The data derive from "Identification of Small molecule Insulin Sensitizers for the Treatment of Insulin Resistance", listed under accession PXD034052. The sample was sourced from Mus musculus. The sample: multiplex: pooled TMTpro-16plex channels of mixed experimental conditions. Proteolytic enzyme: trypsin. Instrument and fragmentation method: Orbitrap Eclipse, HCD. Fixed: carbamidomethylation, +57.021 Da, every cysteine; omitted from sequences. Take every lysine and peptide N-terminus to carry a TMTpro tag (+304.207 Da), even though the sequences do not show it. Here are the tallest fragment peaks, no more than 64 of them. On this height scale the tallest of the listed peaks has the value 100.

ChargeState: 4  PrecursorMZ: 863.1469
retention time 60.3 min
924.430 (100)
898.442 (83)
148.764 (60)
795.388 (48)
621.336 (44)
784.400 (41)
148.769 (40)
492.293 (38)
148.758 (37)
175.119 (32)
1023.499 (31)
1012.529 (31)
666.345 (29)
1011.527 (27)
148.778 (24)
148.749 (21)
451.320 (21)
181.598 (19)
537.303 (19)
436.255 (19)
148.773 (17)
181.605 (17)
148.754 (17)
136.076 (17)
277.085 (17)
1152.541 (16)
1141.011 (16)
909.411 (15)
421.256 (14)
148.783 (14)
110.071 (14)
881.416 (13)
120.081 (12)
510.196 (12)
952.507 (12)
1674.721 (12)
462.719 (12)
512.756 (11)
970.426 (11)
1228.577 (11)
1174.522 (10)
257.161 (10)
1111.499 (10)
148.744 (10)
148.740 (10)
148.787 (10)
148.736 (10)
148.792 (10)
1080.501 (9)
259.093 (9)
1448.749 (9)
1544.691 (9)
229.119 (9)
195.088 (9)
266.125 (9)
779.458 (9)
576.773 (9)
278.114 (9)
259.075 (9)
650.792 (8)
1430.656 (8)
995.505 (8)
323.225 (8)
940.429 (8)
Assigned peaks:
| m/z | ion |
|---|---|
| 110.071 | imm. H |
| 120.081 | imm. F |
| 136.076 | imm. Y |
| 175.119 | y1 |
| 195.088 | int(GH) |
| 229.119 | int(EV) |
| 257.161 | y2-NH3 |
| 259.075 | int(EM(+15.99)-H2O) |
| 259.093 | int(EE) |
| 266.125 | int(AGH) |
| 277.085 | int(EM(+15.99)) |
| 278.114 | int(NY) |
| 421.256 | y3 |
| 436.255 | b1 |
| 492.293 | y4 |
| 537.303 | b2 |
| 621.336 | y5 |
| 666.345 | b3 |
| 784.400 | y6 |
| 795.388 | b4 |
| 881.416 | y7-NH3 |
| 898.442 | y7 |
| 924.430 | b5 |
| 995.505 | a6 |
| 1011.527 | y8 |
| 1012.529 | y8 isotope |
| 1023.499 | b6 |
| 1111.499 | b17^2 |
| 1141.011 | y20-NH3^2 |
| 1152.541 | b7 |
| 1228.577 | y10 |
| 1544.691 | y13 |
Candidates:
#1 MTEEEVEM(+15.99)LVAGHEDSNGCINYEAFVR 99%
Molecular formula: C139[13C]7H226N36[15N]2O52S3; Precursor error: +1.1 ppm; Protein: Myosin light polypeptide 6 (Myl6, Q60605); Taxon: Mus musculus; Measured neutral mass: 3448.558 Da; Order not fixed by the main ion series: M8-E14, D15-N17, G18-C19, F25-V26